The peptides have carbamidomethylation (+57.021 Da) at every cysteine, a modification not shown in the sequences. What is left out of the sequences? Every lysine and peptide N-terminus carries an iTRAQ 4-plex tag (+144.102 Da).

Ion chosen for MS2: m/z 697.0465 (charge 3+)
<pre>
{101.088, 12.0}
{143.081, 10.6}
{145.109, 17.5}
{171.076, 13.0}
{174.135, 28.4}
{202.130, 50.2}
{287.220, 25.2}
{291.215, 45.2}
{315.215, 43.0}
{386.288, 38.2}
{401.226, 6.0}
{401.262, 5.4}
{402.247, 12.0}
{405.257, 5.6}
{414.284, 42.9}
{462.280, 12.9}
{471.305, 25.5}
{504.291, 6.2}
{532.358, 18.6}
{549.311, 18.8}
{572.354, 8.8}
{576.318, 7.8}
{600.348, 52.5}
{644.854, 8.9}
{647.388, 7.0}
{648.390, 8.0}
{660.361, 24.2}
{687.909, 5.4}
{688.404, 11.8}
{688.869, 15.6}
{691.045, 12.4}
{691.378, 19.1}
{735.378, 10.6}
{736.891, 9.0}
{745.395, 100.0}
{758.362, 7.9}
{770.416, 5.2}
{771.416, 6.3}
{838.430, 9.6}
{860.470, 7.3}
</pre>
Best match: GLVGEP[Oxidation]GPAGSKGESGNK
Estimated probability: 90%
Precursor error: +0.0 ppm
Explained intensity: 85%
Bonds covered: 14 of 17
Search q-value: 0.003
Protein: Collagen alpha-2(I) chain (COL1A2, P08123)
Location: 343-360
Measured neutral mass: 2088.118 Da
Labelled peaks: y13++ at 745.40 | b5 at 600.35 | b1 at 202.13 | y1 at 291.22 | b2 at 315.22 | b3 at 414.28 | a3 at 386.29 | a1 at 174.14 | b4 at 471.31 | a2 at 287.22 | y11++ at 660.36 | precursor-NH3+++ at 691.38 | y4 at 549.31 | tag ion at 145.11 | y12++ at 688.87 | internal P[Oxidation]G at 171.08 | y3 at 462.28 | precursor-H2O+++ at 691.05 | internal P[Oxidation]G-CO at 143.08 | y6 at 735.38 | y15++ at 838.43 | y13-NH3++ at 736.89 | a5 at 572.35 | y9++ at 576.32 | y7++ at 504.29 | y2 at 405.26 | b7 at 770.42

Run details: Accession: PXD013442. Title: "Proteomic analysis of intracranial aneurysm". This sample is of Homo sapiens origin. Conditions of this sample: material: brain vessel tissue; groups in itraq mix: control and three intracranial aneurysm subgroups (pooled). The peptides come from proteins digested with trypsin. Fragmentation: HCD; instrument: LTQ Orbitrap.